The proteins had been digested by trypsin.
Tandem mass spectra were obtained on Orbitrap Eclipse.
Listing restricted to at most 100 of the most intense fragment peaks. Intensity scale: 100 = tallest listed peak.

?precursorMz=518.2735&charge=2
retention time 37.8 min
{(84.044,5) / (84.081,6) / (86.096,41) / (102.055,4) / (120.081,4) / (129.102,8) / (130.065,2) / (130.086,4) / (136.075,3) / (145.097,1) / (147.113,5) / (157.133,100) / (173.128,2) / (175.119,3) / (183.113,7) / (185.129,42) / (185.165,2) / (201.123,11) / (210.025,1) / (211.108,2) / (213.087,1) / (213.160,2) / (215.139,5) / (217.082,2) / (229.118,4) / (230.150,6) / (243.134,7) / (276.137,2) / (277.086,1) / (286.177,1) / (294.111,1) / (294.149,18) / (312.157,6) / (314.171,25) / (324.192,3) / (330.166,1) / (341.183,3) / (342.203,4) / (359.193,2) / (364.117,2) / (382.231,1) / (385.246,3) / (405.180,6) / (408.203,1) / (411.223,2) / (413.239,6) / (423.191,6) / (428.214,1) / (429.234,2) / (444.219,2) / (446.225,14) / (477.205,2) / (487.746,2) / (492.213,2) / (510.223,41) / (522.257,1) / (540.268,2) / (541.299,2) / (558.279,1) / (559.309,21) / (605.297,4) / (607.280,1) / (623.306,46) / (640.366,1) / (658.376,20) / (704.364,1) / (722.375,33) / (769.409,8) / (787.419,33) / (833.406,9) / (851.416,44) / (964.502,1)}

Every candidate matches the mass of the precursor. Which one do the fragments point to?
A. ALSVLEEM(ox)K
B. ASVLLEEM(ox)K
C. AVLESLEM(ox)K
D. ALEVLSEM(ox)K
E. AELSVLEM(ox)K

The answer is D, ALEVLSEM(ox)K. b and y ions matched to peaks: 6 for A, 4 for B, 7 for C, 12 for D and 6 for E.

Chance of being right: 99%
Fragment ions: 84.04: imm(E-H2O), 84.08: imm(K-NH3), 86.10: imm(L/I), 102.06: imm(E), 129.10: y1-H2O, 130.09: y1-NH3, 147.11: y1, 157.13: a2, 173.13: int(LS-CO), 183.11: int(LS-H2O), 185.13: b2, 185.17: int(VL-CO), 201.12: int(LS), 211.11: int(EV-H2O), 213.16: int(VL), 215.14: int(LE-CO), 217.08: int(SE), 229.12: int(EV), 230.15: y2-CH4SO, 243.13: int(LE), 276.14: y2-H2O, 277.09: int(EM(ox)), 286.18: a3, 294.15: y2, 312.16: y5^2, 314.17: b3, 324.19: int(LEV-H2O), 330.17: int(LSE), 342.20: int(LEV), 359.19: y3-CH4SO, 364.12: int(SEM(ox)), 385.25: a4, 405.18: y3-H2O, 413.24: b4, 423.19: y3, 429.23: int(EVLS), 446.23: y4-CH4SO, 477.21: int(LSEM(ox)), 492.21: y4-H2O, 510.22: y4, 559.31: y5-CH4SO, 605.30: y5-H2O, 623.31: y5, 658.38: y6-CH4SO, 704.36: y6-H2O, 722.38: y6, 787.42: y7-CH4SO, 833.41: y7-H2O, 851.42: y7, 964.50: y8